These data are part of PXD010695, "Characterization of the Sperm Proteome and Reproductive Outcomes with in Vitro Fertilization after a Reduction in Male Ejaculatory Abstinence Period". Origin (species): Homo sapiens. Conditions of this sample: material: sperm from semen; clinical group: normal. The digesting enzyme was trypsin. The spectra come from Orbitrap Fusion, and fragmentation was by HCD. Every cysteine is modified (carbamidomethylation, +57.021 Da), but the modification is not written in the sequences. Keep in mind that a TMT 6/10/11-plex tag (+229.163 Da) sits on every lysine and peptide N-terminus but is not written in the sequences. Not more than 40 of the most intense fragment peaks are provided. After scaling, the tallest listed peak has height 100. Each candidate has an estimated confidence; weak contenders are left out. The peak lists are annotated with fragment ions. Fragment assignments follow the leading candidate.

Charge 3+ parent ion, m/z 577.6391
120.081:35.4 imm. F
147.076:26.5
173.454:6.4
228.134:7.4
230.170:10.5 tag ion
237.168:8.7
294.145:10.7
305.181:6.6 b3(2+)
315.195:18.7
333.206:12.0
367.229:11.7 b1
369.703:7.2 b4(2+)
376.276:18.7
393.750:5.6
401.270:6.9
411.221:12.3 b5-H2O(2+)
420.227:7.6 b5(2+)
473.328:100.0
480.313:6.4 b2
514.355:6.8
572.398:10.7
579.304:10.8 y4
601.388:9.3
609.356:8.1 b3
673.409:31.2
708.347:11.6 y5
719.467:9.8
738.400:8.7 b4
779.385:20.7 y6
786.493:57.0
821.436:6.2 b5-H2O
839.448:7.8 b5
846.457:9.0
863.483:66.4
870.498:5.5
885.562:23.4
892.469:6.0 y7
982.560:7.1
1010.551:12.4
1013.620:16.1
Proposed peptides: {"HLEETLAEFWAR": 0.99}
Molecular formula: C77[13C]4H120N19[15N]O22
Calculated mass: 1729.8991 Da
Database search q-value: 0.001
Precursor neutral mass: 1729.895 Da
Termini: one end was not made by the enzyme
Residues whose order the peaks leave open: F9-R12